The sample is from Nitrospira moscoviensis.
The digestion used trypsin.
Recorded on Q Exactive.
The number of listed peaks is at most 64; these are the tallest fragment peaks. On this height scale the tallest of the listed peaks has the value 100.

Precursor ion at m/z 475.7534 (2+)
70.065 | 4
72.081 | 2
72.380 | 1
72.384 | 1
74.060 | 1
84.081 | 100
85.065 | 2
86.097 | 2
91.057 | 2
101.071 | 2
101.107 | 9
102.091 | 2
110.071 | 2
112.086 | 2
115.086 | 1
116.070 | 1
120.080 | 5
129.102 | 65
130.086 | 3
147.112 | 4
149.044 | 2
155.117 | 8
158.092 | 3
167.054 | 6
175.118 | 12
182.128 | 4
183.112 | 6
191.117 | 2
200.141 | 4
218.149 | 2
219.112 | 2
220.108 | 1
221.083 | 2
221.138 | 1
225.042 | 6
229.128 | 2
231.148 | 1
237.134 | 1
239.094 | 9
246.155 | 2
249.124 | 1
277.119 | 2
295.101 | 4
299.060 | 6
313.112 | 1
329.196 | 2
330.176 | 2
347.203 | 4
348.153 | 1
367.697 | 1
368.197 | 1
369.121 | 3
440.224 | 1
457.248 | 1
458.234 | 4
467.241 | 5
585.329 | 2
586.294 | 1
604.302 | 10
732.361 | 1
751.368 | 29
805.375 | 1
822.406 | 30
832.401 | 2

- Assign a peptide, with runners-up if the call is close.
  KAFEQTAR (almost certain, 99%)

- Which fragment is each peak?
  74.060 is imm T | 84.081 is imm K-17 | 101.071 is imm Q | 101.107 is a1 | 112.086 is imm R-17 | 120.080 is imm F | 158.092 is y1-17 | 175.118 is y1 | 182.128 is b2-18 | 183.112 is b2-17 | 200.141 is b2 | 229.128 is y2-17 | 246.155 is y2 | 329.196 is b3-18 | 330.176 is b3-17 | 347.203 is b3 | 348.153 is internal AFE | 457.248 is y4-18 | 458.234 is b4-18 | 467.241 is precursor-17(2+) | 586.294 is b5-18 | 604.302 is b5 | 751.368 is y6 | 805.375 is y7-17 | 822.406 is y7

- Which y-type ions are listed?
  y1, y2, y6 and y7.